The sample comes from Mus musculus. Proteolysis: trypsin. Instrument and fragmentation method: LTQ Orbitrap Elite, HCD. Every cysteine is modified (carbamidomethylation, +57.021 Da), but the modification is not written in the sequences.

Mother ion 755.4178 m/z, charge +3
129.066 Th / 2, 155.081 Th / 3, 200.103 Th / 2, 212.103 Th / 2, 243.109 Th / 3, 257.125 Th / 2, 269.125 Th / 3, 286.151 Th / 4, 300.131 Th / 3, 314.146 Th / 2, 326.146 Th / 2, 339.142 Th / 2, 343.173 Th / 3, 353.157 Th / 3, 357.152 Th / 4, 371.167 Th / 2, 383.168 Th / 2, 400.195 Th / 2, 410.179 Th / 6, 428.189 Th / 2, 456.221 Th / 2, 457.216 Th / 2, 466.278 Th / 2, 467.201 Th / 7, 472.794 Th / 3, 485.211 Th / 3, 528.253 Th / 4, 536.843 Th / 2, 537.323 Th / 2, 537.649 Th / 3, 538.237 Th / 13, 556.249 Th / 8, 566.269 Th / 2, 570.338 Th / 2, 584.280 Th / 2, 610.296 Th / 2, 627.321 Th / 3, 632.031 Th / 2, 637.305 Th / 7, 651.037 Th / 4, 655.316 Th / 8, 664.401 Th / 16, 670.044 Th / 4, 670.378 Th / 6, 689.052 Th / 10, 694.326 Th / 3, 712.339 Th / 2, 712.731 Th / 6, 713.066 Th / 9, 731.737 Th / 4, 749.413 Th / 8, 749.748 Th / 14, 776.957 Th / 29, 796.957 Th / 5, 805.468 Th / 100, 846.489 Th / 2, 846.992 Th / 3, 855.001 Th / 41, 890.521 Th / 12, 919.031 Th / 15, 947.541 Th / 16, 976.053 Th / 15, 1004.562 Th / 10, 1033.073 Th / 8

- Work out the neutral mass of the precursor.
  2263.232 Da, the result of (m/z minus 1.00728) times 3.

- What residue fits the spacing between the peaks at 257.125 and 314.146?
  Taking the difference yields 57.021, in agreement with glycine (G), residue mass 57.021.

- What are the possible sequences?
  AGAGGGGGAVGPQPSAKPRPKPPPR - almost certain

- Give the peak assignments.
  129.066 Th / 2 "b2+", 155.081 Th / 3 "int(GP)", 200.103 Th / 2 "b3+", 212.103 Th / 2 "unknown", 243.109 Th / 3 "int(GAGG)", 257.125 Th / 2 "b4+", 269.125 Th / 3 "unknown", 286.151 Th / 4 "a5+", 300.131 Th / 3 "unknown", 314.146 Th / 2 "b5+", 326.146 Th / 2 "unknown", 339.142 Th / 2 "unknown", 343.173 Th / 3 "a6+", 353.157 Th / 3 "b6-H2O+", 357.152 Th / 4 "unknown", 371.167 Th / 2 "b6+", 383.168 Th / 2 "unknown", 400.195 Th / 2 "a7+", 410.179 Th / 6 "b7-H2O+", 428.189 Th / 2 "b7+", 456.221 Th / 2 "unknown", 457.216 Th / 2 "a8+", 466.278 Th / 2 "y4+", 467.201 Th / 7 "b8-H2O+", 472.794 Th / 3 "y8++", 485.211 Th / 3 "b8+", 528.253 Th / 4 "a9+", 536.843 Th / 2 "y9++", 537.323 Th / 2 "unknown", 537.649 Th / 3 "unknown", 538.237 Th / 13 "b9-H2O+", 556.249 Th / 8 "b9+", 566.269 Th / 2 "unknown", 570.338 Th / 2 "unknown", 584.280 Th / 2 "unknown", 610.296 Th / 2 "unknown", 627.321 Th / 3 "a10+", 632.031 Th / 2 "unknown", 637.305 Th / 7 "b10-H2O+", 651.037 Th / 4 "unknown", 655.316 Th / 8 "b10+", 664.401 Th / 16 "y12++", 670.044 Th / 4 "unknown", 670.378 Th / 6 "unknown", 689.052 Th / 10 "y22+++", 694.326 Th / 3 "b11-H2O+", 712.339 Th / 2 "b11+", 712.731 Th / 6 "y23+++", 713.066 Th / 9 "y23+++ M+1", 731.737 Th / 4 "y24+++", 749.413 Th / 8 "precursor-H2O+++", 749.748 Th / 14 "precursor-NH3+++", 776.957 Th / 29 "y14++", 796.957 Th / 5 "y15-NH3++", 805.468 Th / 100 "y15++", 846.489 Th / 2 "y16-NH3++", 846.992 Th / 3 "y16-NH3++ M+1", 855.001 Th / 41 "y16++", 890.521 Th / 12 "y17++", 919.031 Th / 15 "y18++", 947.541 Th / 16 "y19++", 976.053 Th / 15 "y20++", 1004.562 Th / 10 "y21++", 1033.073 Th / 8 "y22++"